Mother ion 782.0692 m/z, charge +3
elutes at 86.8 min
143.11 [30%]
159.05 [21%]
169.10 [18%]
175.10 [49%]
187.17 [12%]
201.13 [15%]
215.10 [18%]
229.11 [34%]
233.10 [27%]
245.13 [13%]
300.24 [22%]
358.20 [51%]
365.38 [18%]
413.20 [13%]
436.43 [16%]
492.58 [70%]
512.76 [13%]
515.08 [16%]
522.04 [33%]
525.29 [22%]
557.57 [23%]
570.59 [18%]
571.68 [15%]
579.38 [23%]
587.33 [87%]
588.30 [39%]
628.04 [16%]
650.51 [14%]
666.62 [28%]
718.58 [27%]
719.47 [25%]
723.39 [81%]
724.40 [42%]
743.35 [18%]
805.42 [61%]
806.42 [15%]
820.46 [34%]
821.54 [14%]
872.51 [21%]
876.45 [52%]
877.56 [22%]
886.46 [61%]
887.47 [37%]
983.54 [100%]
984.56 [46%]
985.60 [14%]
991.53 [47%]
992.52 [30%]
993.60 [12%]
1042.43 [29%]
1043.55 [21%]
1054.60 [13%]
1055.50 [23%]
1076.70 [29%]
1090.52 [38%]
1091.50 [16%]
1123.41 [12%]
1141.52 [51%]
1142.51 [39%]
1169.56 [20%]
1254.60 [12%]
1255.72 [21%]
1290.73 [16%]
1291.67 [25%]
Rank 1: LDELGIAHGGIVDAPYGSGLSFR (confidence 99%)
Modified residues: none; Calculated mass: 2343.1859 Da; Precursor error: -0.1 ppm; Matched intensity: 33%; Bonds covered: 9 of 22; Measured neutral mass: 2343.186 Da; Order not fixed by the main ion series: L1-D2, L4-V12, G17-S18, G19-F22
Ions assigned: 175.10 = y1, 579.38 = y5, 723.39 = y7, 886.46 = y8, 983.54 = y9, 1054.60 = y10, 1169.56 = y11, 229.11 = b2, 358.20 = b3, 1290.73 = b13, 201.13 = a2, 1076.70 = b22-18^2 or b11, 724.40 = y7 13C, 887.47 = y8 13C, 984.56 = y9 13C

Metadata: Sample source (organism): Mycolicibacterium smegmatis. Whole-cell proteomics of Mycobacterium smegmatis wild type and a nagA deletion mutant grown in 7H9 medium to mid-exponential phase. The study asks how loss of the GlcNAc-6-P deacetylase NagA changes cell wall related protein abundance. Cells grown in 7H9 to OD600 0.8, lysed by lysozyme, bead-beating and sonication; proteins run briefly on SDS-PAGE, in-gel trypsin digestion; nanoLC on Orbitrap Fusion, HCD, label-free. Sample details: material: whole cells; medium: Middlebrook 7H9; time: mid-exponential phase (OD600 0.8); genotype: nagA deletion mutant. Proteolysis: trypsin. Mass spectrometer: Orbitrap Fusion. The fragment scans are low resolution (about ±0.5 m/z).